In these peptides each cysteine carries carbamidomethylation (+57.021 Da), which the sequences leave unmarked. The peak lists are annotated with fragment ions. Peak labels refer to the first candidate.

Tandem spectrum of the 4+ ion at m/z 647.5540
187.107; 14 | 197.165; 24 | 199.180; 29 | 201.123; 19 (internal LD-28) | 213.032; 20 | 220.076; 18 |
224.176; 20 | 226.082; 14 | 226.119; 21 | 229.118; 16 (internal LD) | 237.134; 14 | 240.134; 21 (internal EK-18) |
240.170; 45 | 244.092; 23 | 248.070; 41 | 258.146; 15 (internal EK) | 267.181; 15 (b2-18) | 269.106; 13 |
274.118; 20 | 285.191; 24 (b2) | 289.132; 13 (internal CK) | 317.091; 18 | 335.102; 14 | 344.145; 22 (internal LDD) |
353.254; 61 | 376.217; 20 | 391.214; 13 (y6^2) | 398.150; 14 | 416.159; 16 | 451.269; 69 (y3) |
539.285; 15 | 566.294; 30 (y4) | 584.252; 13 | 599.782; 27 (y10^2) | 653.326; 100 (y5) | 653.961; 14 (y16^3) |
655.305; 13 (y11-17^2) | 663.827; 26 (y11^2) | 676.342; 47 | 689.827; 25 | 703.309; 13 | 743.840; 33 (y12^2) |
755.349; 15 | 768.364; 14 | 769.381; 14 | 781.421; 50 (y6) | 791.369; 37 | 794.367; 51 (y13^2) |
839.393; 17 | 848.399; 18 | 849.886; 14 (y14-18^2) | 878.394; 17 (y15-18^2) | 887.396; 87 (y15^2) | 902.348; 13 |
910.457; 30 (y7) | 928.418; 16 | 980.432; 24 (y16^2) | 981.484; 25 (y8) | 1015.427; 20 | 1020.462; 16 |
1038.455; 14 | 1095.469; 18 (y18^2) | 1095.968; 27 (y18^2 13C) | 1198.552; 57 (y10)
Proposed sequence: [+43.0058]-KILDDWGETCKGCAEKSDYIR
Match confidence: 99%
Alternatives: nothing close
Modifications: carbamylation on the N-terminus; Molecular formula: C109H171N31O38S2; Intensity explained: 53%; Bonds covered: 14 of 20; Protein: Mesencephalic astrocyte-derived neurotrophic factor (MANF, P55145); Residues: 142-162; Neutral mass: 2586.187 Da; Residues the ladder does not order: K1-I2, G7-E8, G12-C13, Y19-R21

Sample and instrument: Source species: Homo sapiens. Experimental condition: material: lung tissue; clinical group: lung squamous cell carcinoma tumor; method: label-free LC-MS/MS, Q Exactive, basic reversed-phase fractionation; fraction: bRPLC fraction 03. Proteins were proteolysed with trypsin. Fragmentation by HCD.